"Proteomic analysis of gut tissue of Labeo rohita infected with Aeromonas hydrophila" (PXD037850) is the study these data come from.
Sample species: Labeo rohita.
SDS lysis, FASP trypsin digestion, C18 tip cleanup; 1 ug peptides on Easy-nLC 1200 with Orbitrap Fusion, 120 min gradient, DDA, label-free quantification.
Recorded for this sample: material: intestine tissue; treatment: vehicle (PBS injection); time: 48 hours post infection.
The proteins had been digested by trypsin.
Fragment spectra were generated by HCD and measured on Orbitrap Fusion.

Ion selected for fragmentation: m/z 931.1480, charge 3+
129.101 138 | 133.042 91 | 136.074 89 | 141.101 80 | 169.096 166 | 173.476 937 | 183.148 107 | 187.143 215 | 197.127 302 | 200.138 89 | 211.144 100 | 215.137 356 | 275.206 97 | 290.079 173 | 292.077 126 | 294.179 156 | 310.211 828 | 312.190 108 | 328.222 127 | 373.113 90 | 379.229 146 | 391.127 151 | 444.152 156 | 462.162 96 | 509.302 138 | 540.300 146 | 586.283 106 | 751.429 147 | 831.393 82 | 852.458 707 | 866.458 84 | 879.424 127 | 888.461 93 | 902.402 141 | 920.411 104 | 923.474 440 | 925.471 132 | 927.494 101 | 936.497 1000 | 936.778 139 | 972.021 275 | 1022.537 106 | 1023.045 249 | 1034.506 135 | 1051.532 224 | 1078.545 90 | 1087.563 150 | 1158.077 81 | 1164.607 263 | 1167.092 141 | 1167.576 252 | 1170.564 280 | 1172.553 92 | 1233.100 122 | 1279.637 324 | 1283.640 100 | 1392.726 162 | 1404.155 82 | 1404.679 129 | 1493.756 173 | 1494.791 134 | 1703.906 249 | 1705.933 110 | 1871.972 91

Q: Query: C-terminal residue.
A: Lysine, written K.

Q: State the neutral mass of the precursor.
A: The calculation (m/z − 1.00728) × 3 returns 2790.422 Da.

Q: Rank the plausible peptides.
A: LTLMC(+57.02)ETAPAPLTLDLQGDLESFKK - firm

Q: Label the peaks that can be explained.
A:
936.497: y17++
310.211: b3-H2O
852.458: y15++
923.474: y8
215.137: b2
1279.637: y11
197.127: b2-H2O
972.021: y18++
1164.607: y10
1023.045: y19++ isotope
1703.906: y15
1051.532: y9
187.143: a2
290.079: internal C(+57.02)E
1493.756: y13
169.096: internal AP
1392.726: y12
294.179: internal PLT-H2O
391.127: internal C(+57.02)ET
751.429: y6
379.229: internal PAPL
540.300: internal PLTLD
902.402: b8-H2O
1167.092: y21++
509.302: y4
129.101: y1-H2O
1034.506: y9-NH3
925.471: prec-NH3+++
328.222: b3
292.077: internal MC(+57.02)
312.190: internal PLT
183.148: internal PL-CO
1022.537: y19++
920.411: b8
927.494: y17-H2O++
211.144: internal PL
275.206: y2
462.162: internal C(+57.02)ETA
133.042: imm(C(cam))
1871.972: y17
373.113: internal C(+57.02)ET-H2O
1078.545: y20-NH3++
866.458: y7
1158.077: y21-H2O++
141.101: internal AP-CO